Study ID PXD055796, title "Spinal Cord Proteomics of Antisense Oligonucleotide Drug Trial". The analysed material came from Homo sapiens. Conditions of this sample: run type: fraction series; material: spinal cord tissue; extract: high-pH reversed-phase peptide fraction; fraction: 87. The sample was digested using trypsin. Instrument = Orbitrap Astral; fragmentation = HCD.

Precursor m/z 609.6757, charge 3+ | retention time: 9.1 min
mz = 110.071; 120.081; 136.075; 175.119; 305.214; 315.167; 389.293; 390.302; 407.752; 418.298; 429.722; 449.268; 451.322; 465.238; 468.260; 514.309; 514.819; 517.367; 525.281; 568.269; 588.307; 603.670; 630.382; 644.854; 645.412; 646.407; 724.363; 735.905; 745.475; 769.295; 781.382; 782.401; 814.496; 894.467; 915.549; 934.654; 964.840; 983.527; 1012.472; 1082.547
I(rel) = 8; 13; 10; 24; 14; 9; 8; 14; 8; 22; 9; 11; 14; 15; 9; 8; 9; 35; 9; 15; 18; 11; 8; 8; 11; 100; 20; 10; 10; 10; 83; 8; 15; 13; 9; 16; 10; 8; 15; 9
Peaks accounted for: b3+ (646.407) | y7+ (781.382) | b2+ (517.367) | y1+ (175.119) | b1+ (418.298) | y6+ (724.363) | b5-H2O+ (814.496) | y4+ (568.269) | a1+ (390.302) | cleaved tag (305.214) | y8+ (894.467) | parent-H2O+++ (603.670) | b4+ (745.475) | immonium Y (136.075) | int(GGVT) (315.167) | y10+ (1082.547) | b6-H2O+ (915.549)
Possible identities:
* [+304.2071]-LVEVSTIGGVTYER (prob. 0.99)
Chemical formula: C75[13C]7H136N18[15N]2O26
Calculated mass: 1826.0110 Da
Error: -3.1 ppm
Matched intensity: 63%
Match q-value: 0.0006
Precursor neutral mass: 1826.005 Da
Residues whose order the peaks leave open: S5-T6, G9-V10, T11-E13